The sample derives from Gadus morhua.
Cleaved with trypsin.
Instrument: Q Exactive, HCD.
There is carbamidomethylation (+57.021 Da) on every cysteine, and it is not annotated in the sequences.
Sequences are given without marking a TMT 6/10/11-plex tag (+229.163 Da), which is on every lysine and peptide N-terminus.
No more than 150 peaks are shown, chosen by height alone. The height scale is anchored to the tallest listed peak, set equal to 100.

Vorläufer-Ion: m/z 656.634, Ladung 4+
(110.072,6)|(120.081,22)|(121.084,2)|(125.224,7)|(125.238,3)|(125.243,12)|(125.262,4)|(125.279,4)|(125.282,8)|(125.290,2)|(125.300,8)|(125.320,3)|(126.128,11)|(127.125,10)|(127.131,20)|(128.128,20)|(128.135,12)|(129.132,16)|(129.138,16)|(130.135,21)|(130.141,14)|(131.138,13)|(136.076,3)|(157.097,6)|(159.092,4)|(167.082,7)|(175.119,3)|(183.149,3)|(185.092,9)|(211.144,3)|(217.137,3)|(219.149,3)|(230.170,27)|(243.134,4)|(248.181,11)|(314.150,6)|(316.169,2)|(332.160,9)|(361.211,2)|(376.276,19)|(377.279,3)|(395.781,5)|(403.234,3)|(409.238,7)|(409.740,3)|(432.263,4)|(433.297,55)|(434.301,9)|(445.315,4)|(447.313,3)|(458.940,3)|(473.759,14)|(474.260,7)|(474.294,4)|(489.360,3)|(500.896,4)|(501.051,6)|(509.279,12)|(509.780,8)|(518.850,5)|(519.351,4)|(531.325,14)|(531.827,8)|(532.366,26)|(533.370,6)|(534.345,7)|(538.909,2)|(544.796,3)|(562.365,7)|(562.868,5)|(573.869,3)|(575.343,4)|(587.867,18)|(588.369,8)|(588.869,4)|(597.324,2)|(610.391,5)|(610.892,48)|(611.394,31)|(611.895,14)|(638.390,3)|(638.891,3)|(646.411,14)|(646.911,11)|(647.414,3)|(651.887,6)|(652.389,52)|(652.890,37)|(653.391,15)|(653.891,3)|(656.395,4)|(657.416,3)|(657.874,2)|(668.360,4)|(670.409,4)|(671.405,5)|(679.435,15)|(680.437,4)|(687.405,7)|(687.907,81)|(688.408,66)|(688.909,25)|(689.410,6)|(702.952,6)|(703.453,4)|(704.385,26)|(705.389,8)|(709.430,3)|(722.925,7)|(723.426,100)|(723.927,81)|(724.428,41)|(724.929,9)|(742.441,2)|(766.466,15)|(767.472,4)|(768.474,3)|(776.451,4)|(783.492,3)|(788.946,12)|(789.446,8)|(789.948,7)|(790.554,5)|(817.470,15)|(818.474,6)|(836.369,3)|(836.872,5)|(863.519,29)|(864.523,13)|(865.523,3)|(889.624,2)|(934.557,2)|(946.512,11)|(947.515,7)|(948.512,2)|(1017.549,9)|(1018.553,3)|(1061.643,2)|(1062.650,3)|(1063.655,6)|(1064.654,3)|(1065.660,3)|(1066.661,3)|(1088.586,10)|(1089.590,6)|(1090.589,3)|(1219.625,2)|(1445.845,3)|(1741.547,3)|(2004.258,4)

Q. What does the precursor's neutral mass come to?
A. 2622.507 Da, which is the difference m/z − 1.00728 multiplied by 4.

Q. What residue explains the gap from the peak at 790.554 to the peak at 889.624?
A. A residue mass of 99.068, that of valine (V), matches the observed gap of 99.070.

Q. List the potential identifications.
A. MITELEAAMLAPSFVGKK [secure, 98%]

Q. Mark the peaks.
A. 610.892 [y(7)++], 611.394 [y(7)++ isotope], 230.170 [whole tag], 704.385 [b(4)], 120.081 [imm F], 130.135 [tag reporter], 128.128 [tag reporter], 127.131 [tag reporter], 376.276 [y(1)], 129.138 [tag reporter], 129.132 [tag reporter], 817.470 [b(5)], 611.895 [y(7)++ 2nd isotope], 646.411 [y(8)++], 130.141 [tag reporter], 131.138 [tag reporter], 128.135 [tag reporter], 646.911 [y(8)++ isotope], 126.128 [tag reporter], 946.512 [b(6)], 1088.586 [b(8)], 127.125 [tag reporter], 332.160 [int. PSF], 1017.549 [b(7)], 705.389 [b(4) isotope], 562.365 [y(6)++], 947.515 [b(6) isotope], 314.150 [int. PSF-H2O], 702.952 [y(9)++], 1089.590 [b(8) isotope], 818.474 [b(5) isotope], 562.868 [y(6)++ isotope], 518.850 [y(5)++], 790.554 [y(3)], 395.781 [y(3)++], 445.315 [y(4)++], 575.343 [b(3)], 474.294 [b(2)], 519.351 [y(5)++ isotope], 703.453 [y(9)++ isotope], 1018.553 [b(7) isotope], 647.414 [y(8)++ 2nd isotope], 377.279 [y(1) isotope], 1090.589 [b(8) 2nd isotope], 361.211 [b(1)], 948.512 [b(6) 2nd isotope], 121.084 [imm F isotope], 316.169 [int. AML], 889.624 [y(4)], 1219.625 [b(9)]

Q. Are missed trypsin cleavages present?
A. Missed after K17; count 1.

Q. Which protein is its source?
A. EF-hand calcium binding domain 7 (EFCAB7, A0A8C5BIV2), residues 499 to 516.

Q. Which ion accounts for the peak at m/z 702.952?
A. The peak at m/z 702.952 is y(9)++: the last 9 residues (LAPSFVGKK), charge 2+.

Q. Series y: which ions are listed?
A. y1, y3, y4, y5, y6, y7, y8 and y9.